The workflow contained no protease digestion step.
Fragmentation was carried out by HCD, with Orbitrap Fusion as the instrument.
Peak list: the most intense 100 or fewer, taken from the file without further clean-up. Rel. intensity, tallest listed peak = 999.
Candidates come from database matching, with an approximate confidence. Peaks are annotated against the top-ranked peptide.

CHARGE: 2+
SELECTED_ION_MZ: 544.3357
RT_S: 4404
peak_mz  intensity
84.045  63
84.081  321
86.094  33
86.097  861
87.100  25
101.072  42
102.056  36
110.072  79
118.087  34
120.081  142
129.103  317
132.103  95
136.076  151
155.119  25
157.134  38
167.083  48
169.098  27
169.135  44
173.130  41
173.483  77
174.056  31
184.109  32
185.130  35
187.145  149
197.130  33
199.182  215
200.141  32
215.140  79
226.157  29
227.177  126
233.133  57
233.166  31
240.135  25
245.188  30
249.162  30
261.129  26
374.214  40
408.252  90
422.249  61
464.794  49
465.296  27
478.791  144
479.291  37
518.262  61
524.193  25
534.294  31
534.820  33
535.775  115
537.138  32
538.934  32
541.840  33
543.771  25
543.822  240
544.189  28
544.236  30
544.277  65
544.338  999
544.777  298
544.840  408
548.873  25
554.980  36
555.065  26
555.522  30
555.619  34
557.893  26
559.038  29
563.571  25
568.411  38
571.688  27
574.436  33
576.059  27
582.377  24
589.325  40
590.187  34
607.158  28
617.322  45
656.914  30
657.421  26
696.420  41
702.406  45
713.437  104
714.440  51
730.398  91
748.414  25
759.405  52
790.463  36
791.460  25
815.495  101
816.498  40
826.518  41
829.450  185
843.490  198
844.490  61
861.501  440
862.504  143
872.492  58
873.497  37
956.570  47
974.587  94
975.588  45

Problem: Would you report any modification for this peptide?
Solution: No, nothing to report.

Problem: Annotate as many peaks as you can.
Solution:
132.10  y1
245.19  y2
790.46  y6
861.50  y7
974.59  y8
227.18  b2
582.38  b5
696.42  b6
843.49  b7
422.25  b7^2+
956.57  b8
478.79  b8^2+
199.18  a2
815.50  a7
544.34  precursor^2+
84.05  imm Q-NH3
86.10  imm L/I
101.07  imm Q
120.08  imm F
87.10  imm L/I iso1
479.29  b8^2+ iso1
544.84  precursor^2+ iso1
791.46  y6 iso1
816.50  a7 iso1
844.49  b7 iso1
862.50  y7 iso1
975.59  y8 iso1

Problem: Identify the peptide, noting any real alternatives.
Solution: ILAQRNFLL [0.99]

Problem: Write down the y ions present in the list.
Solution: y1, y2, y6, y7 and y8.